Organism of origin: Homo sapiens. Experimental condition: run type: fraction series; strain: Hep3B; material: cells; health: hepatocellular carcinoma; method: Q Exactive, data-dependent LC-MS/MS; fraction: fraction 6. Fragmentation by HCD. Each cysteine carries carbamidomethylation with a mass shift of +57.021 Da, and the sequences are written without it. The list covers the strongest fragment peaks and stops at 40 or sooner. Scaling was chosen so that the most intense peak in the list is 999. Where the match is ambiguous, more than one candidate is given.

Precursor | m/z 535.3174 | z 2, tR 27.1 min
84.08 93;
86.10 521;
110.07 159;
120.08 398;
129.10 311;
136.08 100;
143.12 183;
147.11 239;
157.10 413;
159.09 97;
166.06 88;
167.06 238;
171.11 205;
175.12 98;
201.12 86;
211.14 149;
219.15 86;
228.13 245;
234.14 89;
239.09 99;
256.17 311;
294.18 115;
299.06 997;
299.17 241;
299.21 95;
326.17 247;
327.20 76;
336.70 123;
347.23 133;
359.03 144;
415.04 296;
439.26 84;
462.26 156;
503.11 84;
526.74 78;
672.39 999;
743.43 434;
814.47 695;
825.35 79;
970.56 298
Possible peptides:
#1 VGVAAPLDLSK | very high
Elemental formula: C48H84N12O15; Error: +2.2 ppm; Explained intensity: 67%; Cleavages seen: 9 of 10; From protein: Filamin-B (FLNB, O75369); Residues: 936-946; Observed mass: 1068.620 Da; Residues the ladder does not order: P6-L7
Peak identities: 672.39 y6, 814.47 y8, 86.10 L/I immonium, 743.43 y7, 157.10 b2, 256.17 b3, 129.10 a2, 970.56 y10, 326.17 PLD internal, 228.13 GVA internal, 299.17 GVAA internal, 147.11 y1, 171.11 VA internal, 143.12 VA-CO internal, 462.26 y4, 211.14 PL internal, 347.23 y3, 336.70 y6 2+, 299.21 a4, 84.08 K-NH3 immonium, 234.14 y2, 201.12 LS internal, 439.26 PLDL internal, 327.20 b4